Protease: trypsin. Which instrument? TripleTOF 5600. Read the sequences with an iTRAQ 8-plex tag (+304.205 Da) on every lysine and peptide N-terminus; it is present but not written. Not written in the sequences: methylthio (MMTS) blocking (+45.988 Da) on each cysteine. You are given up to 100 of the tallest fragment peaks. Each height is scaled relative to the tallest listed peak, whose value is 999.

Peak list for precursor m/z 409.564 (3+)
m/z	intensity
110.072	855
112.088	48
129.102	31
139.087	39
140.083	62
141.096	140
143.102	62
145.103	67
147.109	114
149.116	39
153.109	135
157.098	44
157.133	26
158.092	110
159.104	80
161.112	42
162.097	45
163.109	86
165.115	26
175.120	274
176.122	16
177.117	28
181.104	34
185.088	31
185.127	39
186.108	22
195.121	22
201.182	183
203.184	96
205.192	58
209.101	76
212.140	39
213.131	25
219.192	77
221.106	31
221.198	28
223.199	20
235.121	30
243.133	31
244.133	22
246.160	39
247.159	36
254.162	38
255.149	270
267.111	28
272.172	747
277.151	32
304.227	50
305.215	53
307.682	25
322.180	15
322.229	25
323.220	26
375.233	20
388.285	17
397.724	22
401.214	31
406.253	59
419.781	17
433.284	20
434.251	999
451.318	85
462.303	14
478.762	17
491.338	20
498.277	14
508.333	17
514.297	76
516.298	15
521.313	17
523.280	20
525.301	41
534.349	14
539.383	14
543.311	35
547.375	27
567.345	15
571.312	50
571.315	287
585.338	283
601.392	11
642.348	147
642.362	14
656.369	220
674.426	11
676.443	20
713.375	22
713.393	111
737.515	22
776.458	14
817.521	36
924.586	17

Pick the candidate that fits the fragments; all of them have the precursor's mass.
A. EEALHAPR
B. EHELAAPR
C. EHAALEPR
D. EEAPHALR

C, EHAALEPR. Series b and y, matched ions: 3 for A, 5 for B, 10 for C and 2 for D.

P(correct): 0.99
Explained peaks: 110.07 imm H | 112.09 imm R-NH3 | 157.13 internal AL-CO | 158.09 y1-NH3 | 175.12 y1 | 176.12 y1 isotope | 185.13 internal AL | 209.10 internal HA | 243.13 internal LE | 254.16 y2-H2O | 255.15 y2-NH3 | 272.17 y2 | 277.15 b2-H2O++ | 305.22 intact tag | 401.21 y3 | 406.25 a1 | 434.25 b1 | 514.30 y4 | 543.31 a2 | 571.32 b2 | 585.34 y5 | 642.35 b3 | 656.37 y6 | 713.39 b4